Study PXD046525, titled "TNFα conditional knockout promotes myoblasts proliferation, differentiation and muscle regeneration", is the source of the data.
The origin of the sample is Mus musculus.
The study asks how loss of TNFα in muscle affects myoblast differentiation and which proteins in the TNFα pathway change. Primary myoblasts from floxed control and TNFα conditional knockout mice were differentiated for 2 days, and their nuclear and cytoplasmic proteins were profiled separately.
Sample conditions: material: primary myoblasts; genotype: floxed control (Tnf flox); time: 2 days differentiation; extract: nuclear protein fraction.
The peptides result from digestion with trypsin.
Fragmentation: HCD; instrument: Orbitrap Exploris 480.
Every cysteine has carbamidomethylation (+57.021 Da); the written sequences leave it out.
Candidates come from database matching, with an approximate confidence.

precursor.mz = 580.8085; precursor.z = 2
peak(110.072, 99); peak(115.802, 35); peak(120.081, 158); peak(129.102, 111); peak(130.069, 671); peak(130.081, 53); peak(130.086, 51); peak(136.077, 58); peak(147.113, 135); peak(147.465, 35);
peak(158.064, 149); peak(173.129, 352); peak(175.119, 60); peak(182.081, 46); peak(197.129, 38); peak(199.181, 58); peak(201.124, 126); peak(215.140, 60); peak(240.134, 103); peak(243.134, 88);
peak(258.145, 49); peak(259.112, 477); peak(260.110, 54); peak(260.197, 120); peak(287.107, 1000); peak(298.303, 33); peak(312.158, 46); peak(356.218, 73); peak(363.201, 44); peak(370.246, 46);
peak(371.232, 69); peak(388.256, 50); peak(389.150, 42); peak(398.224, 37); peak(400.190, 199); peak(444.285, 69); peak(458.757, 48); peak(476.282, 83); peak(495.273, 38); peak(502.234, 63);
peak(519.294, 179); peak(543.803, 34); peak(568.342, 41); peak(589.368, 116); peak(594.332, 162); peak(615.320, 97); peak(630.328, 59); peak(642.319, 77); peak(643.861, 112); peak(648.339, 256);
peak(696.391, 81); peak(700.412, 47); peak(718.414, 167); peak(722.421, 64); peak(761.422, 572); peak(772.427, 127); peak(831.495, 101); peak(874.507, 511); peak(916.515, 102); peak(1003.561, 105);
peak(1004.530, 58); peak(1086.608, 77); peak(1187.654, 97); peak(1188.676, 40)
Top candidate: (+26)-MEILEMQLK [fairly confident]
Theoretical neutral mass: 1159.5981 Da; Mass error: +3.7 ppm; Intensity explained: 60%; Cleavages seen: 8 of 8; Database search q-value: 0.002; Protein match: Tropomyosin alpha-4 chain (Tpm4, Q6IRU2); Position in protein: 105-113; Neutral mass: 1159.602 Da; Residues whose order the peaks leave open: none
Peak annotations:
129.102 → y1-H2O
130.069 → a1
130.086 → y1-NH3
147.113 → y1
158.064 → b1
215.140 → int EI-CO
243.134 → int EI
259.112 → a2
260.197 → y2
287.107 → b2
356.218 → int EIL
370.246 → y3-H2O
371.232 → y3-NH3
388.256 → y3
389.150 → int EMQ
400.190 → b3
502.234 → int LEMQ
519.294 → y4
630.328 → y5-H2O
642.319 → b5
648.339 → y5
761.422 → y6
874.507 → y7